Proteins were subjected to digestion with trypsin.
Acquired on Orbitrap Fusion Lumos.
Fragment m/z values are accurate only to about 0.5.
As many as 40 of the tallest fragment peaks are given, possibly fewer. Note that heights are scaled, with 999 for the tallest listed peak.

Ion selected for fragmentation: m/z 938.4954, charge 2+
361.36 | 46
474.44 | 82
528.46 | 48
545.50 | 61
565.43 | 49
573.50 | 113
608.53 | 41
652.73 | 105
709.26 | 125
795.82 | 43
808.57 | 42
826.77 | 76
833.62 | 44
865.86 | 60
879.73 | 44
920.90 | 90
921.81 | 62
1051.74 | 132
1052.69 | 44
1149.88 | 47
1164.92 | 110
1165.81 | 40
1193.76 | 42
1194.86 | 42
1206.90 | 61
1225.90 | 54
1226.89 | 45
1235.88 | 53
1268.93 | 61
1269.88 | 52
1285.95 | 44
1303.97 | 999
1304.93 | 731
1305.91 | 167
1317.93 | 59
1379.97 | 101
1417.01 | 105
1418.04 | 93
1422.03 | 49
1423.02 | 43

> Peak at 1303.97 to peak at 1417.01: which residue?
The step is 113.04; leucine or isoleucine (L/I) has residue mass 113.08 and matches it.

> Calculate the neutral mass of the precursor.
That works out to 1874.976 Da: (m/z − 1.00728) × 2.

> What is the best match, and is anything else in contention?
VGGFVLPGPEEWPNLHK, 99%

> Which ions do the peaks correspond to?
1303.97 y11
1304.93 y11 isotope
709.26 y12++
573.50 b6
1417.01 y12
652.73 b7-H2O or y11++
1418.04 y12 isotope
1206.90 y10
545.50 a6
1268.93 b12
1269.88 b12 isotope
1149.88 y9
361.36 b4
1285.95 y11-H2O
608.53 y5

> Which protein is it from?
glutathione transferase (SELMODRAFT_168020, D8R5E6), residues 176 to 192; the same sequence is also encoded elsewhere (other genes: 2).

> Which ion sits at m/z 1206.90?
m/z 1206.90 is y10: the last 10 residues (GPEEWPNLHK), charge 1+.

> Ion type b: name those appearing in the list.
b4, b6 and b12.